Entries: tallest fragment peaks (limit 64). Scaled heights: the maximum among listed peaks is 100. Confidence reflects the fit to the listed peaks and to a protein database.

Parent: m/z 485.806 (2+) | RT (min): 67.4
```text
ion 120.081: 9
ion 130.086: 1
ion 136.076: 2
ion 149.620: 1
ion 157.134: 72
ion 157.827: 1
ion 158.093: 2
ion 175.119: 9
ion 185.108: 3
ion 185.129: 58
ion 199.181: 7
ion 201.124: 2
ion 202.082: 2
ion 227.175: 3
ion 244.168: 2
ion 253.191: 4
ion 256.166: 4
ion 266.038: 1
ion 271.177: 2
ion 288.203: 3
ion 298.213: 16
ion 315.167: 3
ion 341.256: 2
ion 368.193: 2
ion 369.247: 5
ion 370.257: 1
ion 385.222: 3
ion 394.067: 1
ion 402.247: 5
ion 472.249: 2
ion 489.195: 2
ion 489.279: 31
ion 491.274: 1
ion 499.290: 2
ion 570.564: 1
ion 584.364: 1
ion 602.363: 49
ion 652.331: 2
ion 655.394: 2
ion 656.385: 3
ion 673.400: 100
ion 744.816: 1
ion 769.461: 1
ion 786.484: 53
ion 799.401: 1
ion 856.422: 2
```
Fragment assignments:
- y(1) +R, 175.119
- y(2) +L, 288.203
- y(3) +N, 402.247
- y(4) +S, 489.279
- y(5) +L, 602.363
- y(6) +A, 673.400
- y(7) +I, 786.484
- b(2) +AL, 185.129
- b(3) +I, 298.213
- b(4) +A, 369.247
- y(1)-NH3, 158.093
- y(2)-NH3, 271.177
- y(3)-NH3, 385.222
- y(4)-NH3, 472.249
- y(6)-H2O, 655.394
- y(7)-NH3, 769.461
- a(2), 157.134
- a(4), 341.256
- LI-CO internal, 199.181
- LS internal, 201.124
- SN internal, 202.082
- LI internal, 227.175
- LSN internal, 315.167
Peptide call: ALIALSNLR (very strong)
Modified residues: none; Molecular formula: C43H79N13O12; Calculated monoisotopic mass: 969.5971 Da; Cleavages seen: 7 of 8; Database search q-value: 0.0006; Measured neutral mass: 969.597 Da; Residues whose order the peaks leave open: A1-L2

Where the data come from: Cleavage enzyme: trypsin. The spectra were recorded on Q Exactive HF.